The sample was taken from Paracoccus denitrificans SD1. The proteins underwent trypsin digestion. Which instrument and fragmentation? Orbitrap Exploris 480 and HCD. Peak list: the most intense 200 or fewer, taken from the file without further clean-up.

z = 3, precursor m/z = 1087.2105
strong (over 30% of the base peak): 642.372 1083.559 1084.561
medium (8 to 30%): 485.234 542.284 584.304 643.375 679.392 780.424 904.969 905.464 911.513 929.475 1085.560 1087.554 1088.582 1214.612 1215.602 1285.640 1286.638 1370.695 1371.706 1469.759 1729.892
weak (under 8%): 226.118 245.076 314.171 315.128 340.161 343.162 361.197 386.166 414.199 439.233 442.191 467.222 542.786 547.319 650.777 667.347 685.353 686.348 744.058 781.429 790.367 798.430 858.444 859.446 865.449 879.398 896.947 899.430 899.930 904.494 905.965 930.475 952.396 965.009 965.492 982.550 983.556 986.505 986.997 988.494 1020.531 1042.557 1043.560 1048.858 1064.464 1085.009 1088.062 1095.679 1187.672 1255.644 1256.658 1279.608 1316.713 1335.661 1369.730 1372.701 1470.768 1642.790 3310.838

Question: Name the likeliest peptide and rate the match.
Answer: AAQDVVTLLAGQGVYMDELAMPQTDPALWR, 99%

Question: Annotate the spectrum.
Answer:
226.118 → internal PQ
245.076 → internal DE
314.171 → internal DVV
315.128 → internal AQD
343.162 → internal QDV
361.197 → y2
386.166 → b4
414.199 → internal AQDV
442.191 → internal PQTD
467.222 → b5-H2O
485.234 → b5
542.284 → y9 2+
542.786 → y9 2+ isotope
584.304 → b6
642.372 → y5
643.375 → y5 isotope
667.347 → b7-H2O
685.353 → b7
780.424 → b8-H2O
781.429 → b8-H2O isotope
798.430 → b8
858.444 → y7
859.446 → y7 isotope
911.513 → b9
982.550 → b10
983.556 → b10 isotope
986.505 → y8
1083.559 → y9
1084.561 → y9 isotope
1085.560 → y9 2nd isotope
1214.612 → y10
1279.608 → y23-NH3 2+
1285.640 → y11
1286.638 → y11 isotope
1469.759 → b15-NH3
1470.768 → b15-NH3 isotope
1642.790 → y14

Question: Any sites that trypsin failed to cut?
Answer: Zero missed sites.

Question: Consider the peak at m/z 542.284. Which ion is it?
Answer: m/z 542.284 = y9 2+; the last 9 residues (PQTDPALWR), charge 2+.

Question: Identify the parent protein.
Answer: Uncharacterized protein (Pden_0427, A1AZ47), residues 186 to 215.

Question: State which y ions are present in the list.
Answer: y2, y5, y7, y8, y9, y10, y11 and y14.